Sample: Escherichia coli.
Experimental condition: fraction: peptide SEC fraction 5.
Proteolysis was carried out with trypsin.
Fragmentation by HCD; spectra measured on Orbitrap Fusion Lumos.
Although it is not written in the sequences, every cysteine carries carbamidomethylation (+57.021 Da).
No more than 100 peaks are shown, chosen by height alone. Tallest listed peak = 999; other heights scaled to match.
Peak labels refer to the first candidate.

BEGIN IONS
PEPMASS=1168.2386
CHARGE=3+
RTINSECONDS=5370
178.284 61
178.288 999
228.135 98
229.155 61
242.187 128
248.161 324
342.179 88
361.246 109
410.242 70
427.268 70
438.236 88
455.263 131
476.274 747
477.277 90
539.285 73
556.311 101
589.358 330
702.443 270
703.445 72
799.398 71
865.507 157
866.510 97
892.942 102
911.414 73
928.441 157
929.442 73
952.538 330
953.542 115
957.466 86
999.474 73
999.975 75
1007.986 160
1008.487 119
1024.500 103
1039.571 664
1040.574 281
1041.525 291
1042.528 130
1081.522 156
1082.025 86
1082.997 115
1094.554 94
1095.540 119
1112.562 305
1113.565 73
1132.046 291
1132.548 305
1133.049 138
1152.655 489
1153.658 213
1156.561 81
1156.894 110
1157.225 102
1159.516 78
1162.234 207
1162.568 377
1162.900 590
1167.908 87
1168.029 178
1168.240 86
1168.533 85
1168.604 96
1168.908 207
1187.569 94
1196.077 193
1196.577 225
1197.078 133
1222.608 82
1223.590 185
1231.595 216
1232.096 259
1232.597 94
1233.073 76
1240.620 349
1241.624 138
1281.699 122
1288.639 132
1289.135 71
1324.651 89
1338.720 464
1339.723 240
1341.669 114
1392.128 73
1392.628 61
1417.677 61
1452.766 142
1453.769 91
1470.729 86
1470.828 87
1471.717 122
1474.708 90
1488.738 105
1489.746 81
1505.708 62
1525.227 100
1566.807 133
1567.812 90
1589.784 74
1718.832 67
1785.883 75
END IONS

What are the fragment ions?
248.161  y2 +TK
361.246  y3 +I
476.274  y4 +D
589.358  y5 +I
702.443  y6 +L
865.507  y7 +Y
952.538  y8 +S
1039.571  y9 +S
1152.655  y10 +L
1281.699  y11 +E
1338.720  y12 +G
1452.766  y13 +N
1566.807  y14 +N
892.942  y15++ +W[Dioxidation]
957.466  y16++ +E
1007.986  y17++ +T
1081.522  y18++ +F
1132.046  y19++ +T
1196.077  y20++ +Q
1231.595  y21++ +A
228.135  b3 +GGL
342.179  b4 +N
455.263  b5 +L
556.311  b6 +T
799.398  b8 +NE
928.441  b9 +E
1041.525  b10 +L
1112.562  b11 +A
1240.620  b12 +Q
1341.669  b13 +T
1488.738  b14 +F
1589.784  b15 +T
1718.832  b16 +E
999.474  y17-NH3++
1187.569  y20-NH3++
438.236  b5-NH3
539.285  b6-NH3
911.414  b9-NH3
1024.500  b10-NH3
1094.554  b11-H2O
1095.540  b11-NH3
1222.608  b12-H2O
1223.590  b12-NH3
1324.651  b13-NH3
1470.729  b14-H2O
1471.717  b14-NH3
427.268  a5
1162.234  precursor-H2O+++
1168.240  precursor+++
477.277  y4 isotope
703.445  y6 isotope
866.510  y7 isotope
929.442  b9 isotope
953.542  y8 isotope
999.975  y17-NH3++ isotope
1008.487  y17++ isotope
1040.574  y9 isotope
1042.528  b10 isotope
1082.025  y18++ isotope
1113.565  b11 isotope
1132.548  y19++ isotope
1133.049  y19++ 2nd isotope
1153.658  y10 isotope
1162.568  precursor-H2O+++ isotope
1162.900  precursor-H2O+++ 2nd isotope
1196.577  y20++ isotope
1197.078  y20++ 2nd isotope
1232.096  y21++ isotope
1232.597  y21++ 2nd isotope
1241.624  b12 isotope
1339.723  y12 isotope
1453.769  y13 isotope
1489.746  b14 isotope
1567.812  y14 isotope

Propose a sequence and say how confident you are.
GGLNLTNEELAQTFTEW[Dioxidation]NNGELSSYLIDITK
P(correct): 0.90
Also possible: nothing close